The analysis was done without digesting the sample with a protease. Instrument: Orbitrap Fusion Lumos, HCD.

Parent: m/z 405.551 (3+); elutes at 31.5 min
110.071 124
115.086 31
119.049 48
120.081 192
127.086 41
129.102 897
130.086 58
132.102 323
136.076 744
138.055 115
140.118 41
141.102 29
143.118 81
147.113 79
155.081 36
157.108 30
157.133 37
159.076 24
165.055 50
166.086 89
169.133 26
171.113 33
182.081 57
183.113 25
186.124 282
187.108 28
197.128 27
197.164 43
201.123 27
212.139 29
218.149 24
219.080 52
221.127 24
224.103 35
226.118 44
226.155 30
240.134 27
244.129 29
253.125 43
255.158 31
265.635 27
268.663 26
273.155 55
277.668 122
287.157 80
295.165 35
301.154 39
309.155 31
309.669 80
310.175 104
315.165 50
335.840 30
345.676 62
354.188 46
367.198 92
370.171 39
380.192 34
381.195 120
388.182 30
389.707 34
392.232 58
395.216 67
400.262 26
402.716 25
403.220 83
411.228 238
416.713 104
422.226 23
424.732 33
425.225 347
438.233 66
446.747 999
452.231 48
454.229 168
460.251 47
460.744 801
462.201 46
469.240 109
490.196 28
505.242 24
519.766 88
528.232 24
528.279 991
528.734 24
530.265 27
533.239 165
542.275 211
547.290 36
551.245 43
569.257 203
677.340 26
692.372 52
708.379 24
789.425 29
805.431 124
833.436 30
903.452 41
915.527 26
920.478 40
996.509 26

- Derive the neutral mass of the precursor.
  1213.631 Da, obtained as 3 × (m/z − 1.00728).

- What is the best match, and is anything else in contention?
  RQHREAAAYL (99%)

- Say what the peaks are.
  - 460.74: b8^2
- 136.08: imm Y
- 425.23: b7^2
- 132.10: y1
- 542.28: b9^2
- 110.07: imm H
- 381.20: b6-NH3^2
- 416.71: b7-NH3^2
- 345.68: b5-NH3^2
- 452.23: b8-NH3^2
- 354.19: b5^2
- 903.45: b8-NH3
- 920.48: b8
- 295.17: y2
- 389.71: b6^2
- 422.23: b3
Likely co-fragmented peptide: AM[Oxidation]KDALDSGKY, charge 3, m/z 405.53; its peaks: y1 182.08, b2 219.08, y2 310.18, y3 367.20, y4 454.23, b4 462.20, b5 533.24, y5 569.26